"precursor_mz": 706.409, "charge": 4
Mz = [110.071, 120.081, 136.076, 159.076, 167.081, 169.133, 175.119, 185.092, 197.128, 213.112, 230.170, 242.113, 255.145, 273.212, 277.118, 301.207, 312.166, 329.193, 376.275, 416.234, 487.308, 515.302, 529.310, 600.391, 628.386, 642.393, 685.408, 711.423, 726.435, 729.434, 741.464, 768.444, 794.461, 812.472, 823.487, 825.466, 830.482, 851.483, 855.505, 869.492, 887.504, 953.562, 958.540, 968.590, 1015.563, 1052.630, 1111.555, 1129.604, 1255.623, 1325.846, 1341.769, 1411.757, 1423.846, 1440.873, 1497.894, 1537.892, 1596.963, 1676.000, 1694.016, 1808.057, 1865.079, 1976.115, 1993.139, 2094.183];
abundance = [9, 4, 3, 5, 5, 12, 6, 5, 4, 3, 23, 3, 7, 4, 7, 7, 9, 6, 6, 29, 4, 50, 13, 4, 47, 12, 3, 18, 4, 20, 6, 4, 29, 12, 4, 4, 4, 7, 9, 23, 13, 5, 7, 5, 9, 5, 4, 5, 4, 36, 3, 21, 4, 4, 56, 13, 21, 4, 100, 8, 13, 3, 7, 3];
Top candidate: (tmt)-ADVLTTGAGNPVGDK(tmt)LNVITVGPR [almost certain, 99%]
Modified residues: a TMT 6/10/11-plex tag on the N-terminus and a TMT 6/10/11-plex tag on K15; Formula: C118[13C]8H214N32[15N]2O38; Theoretical neutral mass: 2821.6067 Da; Intensity explained: 81%; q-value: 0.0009; Source protein: Catalase (CAT, P04040); Protein's organism: Homo sapiens; Stretches of unproven order: T20-V21, G22-P23
Peak assignments: 159.076: internal TG, 169.133: internal PV-CO, 175.119: y(1)+, 197.128: internal PV, 230.170: tag ion, 255.145: y(2)-NH3+, 273.212: a(1)+, 301.207: b(1)+, 312.166: y(3)-NH3+, 329.193: y(3)+, 416.234: b(2)+, 487.308: a(3)+, 515.302: b(3)+, 529.310: y(5)+, 600.391: a(4)+, 628.386: b(4)+, 642.393: y(6)+, 711.423: b(5)-H2O+, 726.435: internal PVGDK(tmt), 729.434: b(5)+, 741.464: y(7)+, 812.472: b(6)-H2O+, 830.482: b(6)+, 855.505: y(8)+, 869.492: b(7)-H2O+, 887.504: b(7)+, 958.540: b(8)+, 968.590: y(9)+, 1015.563: b(9)+, 1129.604: b(10)+, 1325.846: y(10)+, 1423.846: y(11)-NH3+, 1440.873: y(11)+, 1497.894: y(12)+, 1596.963: y(13)+, 1676.000: y(14)-H2O+, 1694.016: y(14)+, 1808.057: y(15)+, 1865.079: y(16)+, 1976.115: y(18)-NH3+, 1993.139: y(18)+, 2094.183: y(19)+

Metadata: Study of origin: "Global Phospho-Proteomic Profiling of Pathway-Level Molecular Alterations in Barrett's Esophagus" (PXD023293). The sample was prepared from Homo sapiens. Experimental condition: material: esophageal biopsy; multiplexed: Barrett's esophagus, paired adjacent normal and non-Barrett's control biopsies. Proteins were subjected to digestion with trypsin. For these measurements the instrument was Q Exactive HF-X. Fragments with a clear isotope pattern were recalculated as singly charged ions.